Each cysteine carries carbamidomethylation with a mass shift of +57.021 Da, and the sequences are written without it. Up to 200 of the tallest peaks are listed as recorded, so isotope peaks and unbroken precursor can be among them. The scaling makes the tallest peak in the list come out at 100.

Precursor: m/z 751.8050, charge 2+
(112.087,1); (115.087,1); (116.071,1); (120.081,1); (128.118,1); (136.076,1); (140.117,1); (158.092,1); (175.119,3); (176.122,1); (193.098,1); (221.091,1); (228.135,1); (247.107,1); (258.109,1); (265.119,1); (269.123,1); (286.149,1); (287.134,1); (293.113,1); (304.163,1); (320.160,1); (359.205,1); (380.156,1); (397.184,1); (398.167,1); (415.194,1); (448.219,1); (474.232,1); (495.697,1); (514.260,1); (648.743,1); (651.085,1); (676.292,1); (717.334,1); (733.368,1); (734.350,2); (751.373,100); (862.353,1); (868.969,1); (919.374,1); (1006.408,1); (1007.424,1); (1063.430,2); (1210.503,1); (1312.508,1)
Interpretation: EYFGSGGESDDSRP
Confidence in the match: 99%
Close rivals: n/a
Modified residues: none
Chemical formula: C62H87N17O27
Precursor error: -0.2 ppm
Intensity explained: 8%
Cleavages seen: 9 of 13
Protein's organism: Flavobacterium johnsoniae
Peptide ends: one end was not made by the enzyme
Residues the ladder does not order: E1-Y2, G7-E8, S9-D10, S12-R13
Assignments: [(1063.430, "y11"), (120.081, "immonium F"), (265.119, "a2"), (919.374, "y9"), (1210.503, "y12"), (359.205, "y3"), (1006.408, "y10"), (862.353, "y8"), (676.292, "y6"), (293.113, "b2"), (474.232, "y4"), (116.071, "y1"), (136.076, "immonium Y"), (112.087, "immonium R-NH3")]

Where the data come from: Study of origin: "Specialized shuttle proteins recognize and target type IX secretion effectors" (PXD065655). Organism: Flavobacterium johnsoniae. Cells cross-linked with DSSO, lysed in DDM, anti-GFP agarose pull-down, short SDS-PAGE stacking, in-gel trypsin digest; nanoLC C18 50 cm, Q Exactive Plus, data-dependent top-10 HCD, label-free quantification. The sample: strain: CJ1827 (streptomycin-resistant derivative of ATCC 17061); material: cell lysate; medium: Casitone Yeast Extract (CYE); extract: anti-GFP co-immunoprecipitation after DSSO cross-linking. Digested with trypsin. Mass spectrometer used: Q Exactive Plus. Note that fragments of known charge are reported as if singly charged.